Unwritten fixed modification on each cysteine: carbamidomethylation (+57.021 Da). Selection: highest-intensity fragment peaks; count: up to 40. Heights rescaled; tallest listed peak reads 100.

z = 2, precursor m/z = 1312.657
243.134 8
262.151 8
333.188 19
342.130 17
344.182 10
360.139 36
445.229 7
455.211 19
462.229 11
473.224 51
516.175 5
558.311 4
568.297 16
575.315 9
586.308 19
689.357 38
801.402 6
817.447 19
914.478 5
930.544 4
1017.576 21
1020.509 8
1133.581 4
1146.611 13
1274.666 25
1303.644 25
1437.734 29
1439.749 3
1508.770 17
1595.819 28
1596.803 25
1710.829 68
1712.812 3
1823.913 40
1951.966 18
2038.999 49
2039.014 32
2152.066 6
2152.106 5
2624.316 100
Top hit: ETELISQIDSAYQESLKNLEASR - confident, 99%
Modified residues: none
Formula: C111H182N30O43
Calculated monoisotopic mass: 2623.2977 Da
Bonds covered: 19 of 22
Protein: A-type ATP synthase subunit E (atpE, A0A060HIZ5)
Species: Nitrososphaera viennensis
Annotated peaks:
262.151 y2
333.188 y3
462.229 y4
575.315 y5
689.357 y6
817.447 y7
930.544 y8
1017.576 y9
1146.611 y10
1274.666 y11
1437.734 y12
1508.770 y13
1595.819 y14
1710.829 y15
1823.913 y16
1951.966 y17
2038.999 y18
2152.106 y19
360.139 b3
473.224 b4
586.308 b5
801.402 b7
914.478 b8
342.130 b3-H2O
455.211 b4-H2O
568.297 b5-H2O
445.229 a4
558.311 a5
1303.644 precursor-H2O²⁺
2624.316 precursor
243.134 internal-EL
344.182 internal-TEL

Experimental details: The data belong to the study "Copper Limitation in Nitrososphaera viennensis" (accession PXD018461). Taxon: Nitrososphaera viennensis EN76. Conditions of this sample: strain: EN76; material: cells; treatment: copper limitation (TETA chelator); time: 13 days; extract: TRIzol protein extract. Proteins were proteolysed with trypsin. Instrument for these spectra: Q Exactive Plus. Fragment peaks have been charge-reduced to 1+ wherever their charge could be determined.